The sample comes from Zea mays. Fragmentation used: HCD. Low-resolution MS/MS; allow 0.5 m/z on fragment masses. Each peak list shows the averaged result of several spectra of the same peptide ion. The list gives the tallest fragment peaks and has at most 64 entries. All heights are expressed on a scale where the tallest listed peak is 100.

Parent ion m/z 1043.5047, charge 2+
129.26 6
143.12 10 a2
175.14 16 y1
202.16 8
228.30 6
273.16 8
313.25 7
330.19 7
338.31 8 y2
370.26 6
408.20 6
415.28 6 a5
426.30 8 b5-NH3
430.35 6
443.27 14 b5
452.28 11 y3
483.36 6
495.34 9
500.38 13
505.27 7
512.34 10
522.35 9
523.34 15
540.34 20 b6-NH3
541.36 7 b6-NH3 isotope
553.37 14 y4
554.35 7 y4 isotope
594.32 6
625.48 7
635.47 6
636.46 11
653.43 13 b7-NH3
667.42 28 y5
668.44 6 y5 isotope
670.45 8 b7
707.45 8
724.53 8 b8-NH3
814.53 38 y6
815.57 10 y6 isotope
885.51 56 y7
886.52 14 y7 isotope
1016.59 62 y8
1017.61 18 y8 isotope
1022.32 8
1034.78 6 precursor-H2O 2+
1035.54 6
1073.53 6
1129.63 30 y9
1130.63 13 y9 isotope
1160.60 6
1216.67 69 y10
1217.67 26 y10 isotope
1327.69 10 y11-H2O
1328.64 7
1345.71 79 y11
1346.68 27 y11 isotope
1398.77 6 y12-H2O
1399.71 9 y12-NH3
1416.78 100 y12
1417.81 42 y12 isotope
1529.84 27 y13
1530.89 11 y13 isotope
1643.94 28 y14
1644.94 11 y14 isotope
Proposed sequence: GISNANLAESLMAFNTNYR, 99%
Mods: none
Elemental formula: C89H140N26O30S
Intensity explained: 81%
Bond coverage: 14 of 18
Stretches of unproven order: G1-A5